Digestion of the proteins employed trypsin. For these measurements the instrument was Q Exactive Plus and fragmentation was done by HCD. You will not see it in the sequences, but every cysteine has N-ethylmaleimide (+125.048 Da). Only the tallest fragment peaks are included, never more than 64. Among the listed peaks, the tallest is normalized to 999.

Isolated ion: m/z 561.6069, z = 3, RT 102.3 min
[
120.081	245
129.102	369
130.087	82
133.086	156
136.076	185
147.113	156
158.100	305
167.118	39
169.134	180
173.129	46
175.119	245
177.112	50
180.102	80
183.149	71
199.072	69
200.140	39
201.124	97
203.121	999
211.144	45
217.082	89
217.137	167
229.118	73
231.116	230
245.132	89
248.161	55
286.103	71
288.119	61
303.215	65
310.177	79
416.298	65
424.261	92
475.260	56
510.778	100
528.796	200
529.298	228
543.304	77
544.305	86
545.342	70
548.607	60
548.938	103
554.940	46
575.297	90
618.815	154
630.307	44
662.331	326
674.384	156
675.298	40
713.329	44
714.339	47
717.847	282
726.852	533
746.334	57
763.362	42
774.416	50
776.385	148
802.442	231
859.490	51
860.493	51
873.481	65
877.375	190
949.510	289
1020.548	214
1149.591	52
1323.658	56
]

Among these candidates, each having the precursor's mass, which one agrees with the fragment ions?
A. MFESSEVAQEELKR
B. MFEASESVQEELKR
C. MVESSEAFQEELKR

Answer: C
Matched b and y ion counts: 8 for A, 7 for B and 18 for C.

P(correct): 0.99
Annotation: a2+ (203.121); y12++ (726.852); y11++ (662.331); y7+ (949.510); y12-H2O++ (717.847); imm F (120.081); y1+ (175.119); y6+ (802.442); b2+ (231.116); y8+ (1020.548); y5+ (674.384); y10++ (618.815); y13++ (776.385); y8++ (510.778); VE-CO internal (201.124); y9++ (575.297); ES internal (217.082); VE internal (229.118); y4+ (545.342); ES-H2O internal (199.072); y2+ (303.215); y3+ (416.298); SEA internal (288.119); b13-NH3++ (746.334); y7++ (475.260); y11+ (1323.658); y9+ (1149.591); y3-NH3++ (200.140)